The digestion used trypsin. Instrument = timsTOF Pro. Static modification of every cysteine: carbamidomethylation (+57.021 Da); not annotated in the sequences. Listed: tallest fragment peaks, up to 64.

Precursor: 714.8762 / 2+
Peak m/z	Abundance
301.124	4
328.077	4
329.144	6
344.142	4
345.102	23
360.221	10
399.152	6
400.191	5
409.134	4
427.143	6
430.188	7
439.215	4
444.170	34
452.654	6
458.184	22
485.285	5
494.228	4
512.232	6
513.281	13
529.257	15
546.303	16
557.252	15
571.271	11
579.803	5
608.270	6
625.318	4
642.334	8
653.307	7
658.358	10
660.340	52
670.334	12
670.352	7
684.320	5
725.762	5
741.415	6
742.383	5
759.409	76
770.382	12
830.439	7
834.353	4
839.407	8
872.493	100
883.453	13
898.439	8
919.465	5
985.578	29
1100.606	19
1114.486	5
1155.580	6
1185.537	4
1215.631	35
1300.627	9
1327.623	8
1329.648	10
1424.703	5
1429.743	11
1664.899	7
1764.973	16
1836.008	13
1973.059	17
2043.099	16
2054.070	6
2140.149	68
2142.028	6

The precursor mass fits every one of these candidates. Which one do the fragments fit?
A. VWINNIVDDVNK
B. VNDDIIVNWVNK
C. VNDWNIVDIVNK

Answer: B
b and y ions that find a matching peak: 2 for A, 13 for B and 4 for C.

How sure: firm, 99%
Labelled peaks: b3 329.144, DDI internal 344.142, NDD internal 345.102, y3 360.221, b4-NH3 427.143, b4 444.170, NDDI internal 458.184, IVNW internal 513.281, a5 529.257, y4 546.303, b5 557.252, b6-NH3 653.307, y5 660.340, b6 670.334, y6-NH3 742.383, y6 759.409, y7 872.493, b8 883.453, y8 985.578, y9 1100.606, y10 1215.631